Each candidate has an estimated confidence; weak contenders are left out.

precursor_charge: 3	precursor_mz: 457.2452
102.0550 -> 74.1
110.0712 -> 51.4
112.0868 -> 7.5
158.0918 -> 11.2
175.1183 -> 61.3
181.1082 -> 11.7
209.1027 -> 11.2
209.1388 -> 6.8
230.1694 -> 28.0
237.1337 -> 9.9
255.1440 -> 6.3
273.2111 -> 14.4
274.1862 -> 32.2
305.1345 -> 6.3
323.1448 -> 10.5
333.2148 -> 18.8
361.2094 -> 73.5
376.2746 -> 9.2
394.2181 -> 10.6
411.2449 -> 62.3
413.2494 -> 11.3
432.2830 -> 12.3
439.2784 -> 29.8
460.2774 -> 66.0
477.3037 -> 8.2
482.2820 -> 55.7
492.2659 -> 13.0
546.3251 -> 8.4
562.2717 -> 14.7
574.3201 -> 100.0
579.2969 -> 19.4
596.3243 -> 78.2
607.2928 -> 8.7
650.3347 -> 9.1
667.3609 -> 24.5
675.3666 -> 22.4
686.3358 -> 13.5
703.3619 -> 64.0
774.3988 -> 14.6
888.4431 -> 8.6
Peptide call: (tmt)-MVNEANAHVR
Estimated confidence: 99%
PTMs: a TMT 6/10/11-plex tag on the N-terminus; Calculated monoisotopic mass: 1368.7135 Da; Precursor mass error: +0.2 ppm; Share of listed intensity explained: 89%; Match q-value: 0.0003; Observed mass: 1368.714 Da; Residues the ladder does not order: none
Assigned peaks: immonium E 102.0550, immonium H 110.0712, immonium R-NH3 112.0868, y1-NH3+ 158.0918, y1+ 175.1183, internal AH-CO 181.1082, internal AH 209.1027, internal HV-CO 209.1388, tag ion 230.1694, internal HV 237.1337, y2+ 274.1862, internal NAH 323.1448, a1+ 333.2148, b1+ 361.2094, y3-NH3+ 394.2181, y3+ 411.2449, a2+ 432.2830, b2+ 460.2774, y4+ 482.2820, a3+ 546.3251, b3+ 574.3201, y5-NH3+ 579.2969, y5+ 596.3243, y6-NH3+ 650.3347, y6+ 667.3609, a4+ 675.3666, b4-NH3+ 686.3358, b4+ 703.3619, b5+ 774.3988, b6+ 888.4431

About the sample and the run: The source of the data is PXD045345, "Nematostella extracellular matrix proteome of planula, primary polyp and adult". Organism of origin: Nematostella vectensis. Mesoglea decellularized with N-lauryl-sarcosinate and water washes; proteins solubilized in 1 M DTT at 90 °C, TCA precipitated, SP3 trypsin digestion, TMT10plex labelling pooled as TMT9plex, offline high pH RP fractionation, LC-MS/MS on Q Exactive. The sample: material: decellularized mesoglea (extracellular matrix). Proteolysis: trypsin. The instrument used was Q Exactive.